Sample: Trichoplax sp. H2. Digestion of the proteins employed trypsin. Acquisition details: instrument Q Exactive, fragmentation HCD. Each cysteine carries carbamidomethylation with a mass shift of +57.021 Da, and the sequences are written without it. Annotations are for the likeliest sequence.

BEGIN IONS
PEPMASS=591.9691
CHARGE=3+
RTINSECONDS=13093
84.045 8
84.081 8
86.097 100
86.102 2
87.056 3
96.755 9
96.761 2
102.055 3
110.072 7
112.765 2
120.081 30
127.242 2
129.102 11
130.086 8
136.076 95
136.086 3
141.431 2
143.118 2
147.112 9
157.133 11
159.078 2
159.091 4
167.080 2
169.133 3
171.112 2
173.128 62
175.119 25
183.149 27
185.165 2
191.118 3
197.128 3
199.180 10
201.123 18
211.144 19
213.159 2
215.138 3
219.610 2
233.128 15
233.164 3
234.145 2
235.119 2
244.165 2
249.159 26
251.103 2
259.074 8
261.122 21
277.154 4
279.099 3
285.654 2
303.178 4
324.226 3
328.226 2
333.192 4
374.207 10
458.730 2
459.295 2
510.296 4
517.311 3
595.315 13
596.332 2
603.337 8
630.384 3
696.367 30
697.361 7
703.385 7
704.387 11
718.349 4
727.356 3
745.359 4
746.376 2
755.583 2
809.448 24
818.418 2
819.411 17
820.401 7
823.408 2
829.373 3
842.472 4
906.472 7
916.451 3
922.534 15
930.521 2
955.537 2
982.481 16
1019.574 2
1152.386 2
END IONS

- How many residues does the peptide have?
  It has 15 residues.

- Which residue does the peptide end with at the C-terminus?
  Lysine, i.e. K.

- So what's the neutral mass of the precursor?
  1772.885 Da. Working: subtract the proton mass 1.00728 from the m/z, then multiply by 3.

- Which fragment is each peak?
  * 147.112 = y1 +K
* 333.192 = y2 +W
* 718.349 = y6
* 916.451 = y8 +PT
* 458.730 = y8²⁺
* 261.122 = b2 +YP
* 745.359 = b6
* 129.102 = y1-H2O
* 130.086 = y1-NH3
* 727.356 = b6-H2O
* 233.128 = a2
* 84.081 = imm K-NH3
* 86.097 = imm L/I
* 87.056 = imm N
* 110.072 = imm H
* 120.081 = imm F
* 136.076 = imm Y
* 159.091 = imm W

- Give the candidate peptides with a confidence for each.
  YPHTVFLPTDGNVWK (firm)

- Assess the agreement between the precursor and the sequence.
  We calculate m/z 591.9701, so the error is -1.8 ppm.

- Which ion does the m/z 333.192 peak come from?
  Peak at m/z 333.192, assigned y2: the last 2 residues (WK), charge 1+.

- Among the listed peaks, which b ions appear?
  b2 and b6.